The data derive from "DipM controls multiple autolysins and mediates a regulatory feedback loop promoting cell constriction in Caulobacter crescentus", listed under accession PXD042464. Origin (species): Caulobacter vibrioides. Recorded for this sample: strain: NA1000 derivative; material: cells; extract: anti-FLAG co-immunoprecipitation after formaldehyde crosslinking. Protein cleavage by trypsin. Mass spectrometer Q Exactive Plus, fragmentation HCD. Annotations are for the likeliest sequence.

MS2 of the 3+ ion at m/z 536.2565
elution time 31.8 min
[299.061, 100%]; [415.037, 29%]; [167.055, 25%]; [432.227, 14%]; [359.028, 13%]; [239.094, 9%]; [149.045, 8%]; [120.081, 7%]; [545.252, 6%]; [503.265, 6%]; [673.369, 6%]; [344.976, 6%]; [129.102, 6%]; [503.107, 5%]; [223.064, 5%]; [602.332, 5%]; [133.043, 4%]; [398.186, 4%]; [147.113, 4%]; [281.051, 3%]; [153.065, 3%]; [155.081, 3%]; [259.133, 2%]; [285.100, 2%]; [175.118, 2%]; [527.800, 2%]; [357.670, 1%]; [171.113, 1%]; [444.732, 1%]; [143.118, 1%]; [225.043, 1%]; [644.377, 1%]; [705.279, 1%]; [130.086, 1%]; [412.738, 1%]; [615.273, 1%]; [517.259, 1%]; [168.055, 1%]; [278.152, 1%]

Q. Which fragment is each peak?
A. 147.113 (y1 +K), 278.152 (y2 +M), 432.227 (y4 +PG), 503.265 (y5 +A), 602.332 (y6 +V), 673.369 (y7 +A), 285.100 (b2 +HM[+15.9949]), 398.186 (b3 +L), 545.252 (b4 +F), 705.279 (b5 +C[+57.0215]), 129.102 (y1-H2O), 130.086 (y1-NH3), 517.259 (a4), 120.081 (imm(F)), 133.043 (imm(C(cam)))

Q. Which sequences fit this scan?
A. HM[+15.9949]LFC[+57.0215]TQAVAPGMK
Estimated confidence: 99%

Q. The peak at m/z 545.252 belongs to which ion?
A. Ion: b4. m/z: 545.252. Corresponds to the first 4 residues (HMLF), charge 1+.